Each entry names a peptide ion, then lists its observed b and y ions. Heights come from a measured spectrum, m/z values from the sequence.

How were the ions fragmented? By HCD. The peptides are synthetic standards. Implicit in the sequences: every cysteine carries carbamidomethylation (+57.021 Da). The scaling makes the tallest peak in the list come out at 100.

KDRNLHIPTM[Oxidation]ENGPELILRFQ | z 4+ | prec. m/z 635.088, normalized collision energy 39
147.076  63 [y1]
244.129  14 [b2]
294.145  16 [y2]
338.711  3 [y5^2]
382.712  25 [b6^2]
400.230  4 [b3]
439.254  25 [b7^2]
450.246  25 [y3]
487.780  3 [b8^2]
508.253  4 [b13^3]
514.273  4 [b4]
538.304  7 [b9^2]
563.330  100 [y4]
611.822  8 [b10^2]
621.312  3 [b16^3]
627.357  4 [b5]
676.414  63 [y5]
733.364  5 [b12^2]
761.875  14 [b13^2]
764.416  24 [b6]
789.498  35 [y6]
874.923  6 [b15^2]
877.500  50 [b7]
918.541  14 [y7]
1015.594  7 [y8]

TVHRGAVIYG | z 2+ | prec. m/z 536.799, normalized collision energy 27
201.123  6 [b2]
239.103  92 [y2]
311.675  9 [b6^2]
338.182  2 [b3]
352.187  9 [y3]
361.209  57 [b7^2]
368.211  1 [y7^2]
417.751  88 [b8^2]
436.741  19 [y8^2]
451.255  1 [y4]
486.275  1 [y9^2]
494.283  2 [b4]
499.283  37 [b9^2]
522.292  1 [y5]
551.305  1 [b5]
622.342  9 [b6]
721.410  62 [b7]
735.415  4 [y7]
834.494  100 [b8]
872.474  13 [y8]

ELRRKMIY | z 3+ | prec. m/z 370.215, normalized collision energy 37
182.081  100 [y1]
278.172  10 [b4^2]
342.219  48 [b5^2]
399.235  14 [b3]
407.739  15 [b6^2]
555.336  10 [b4]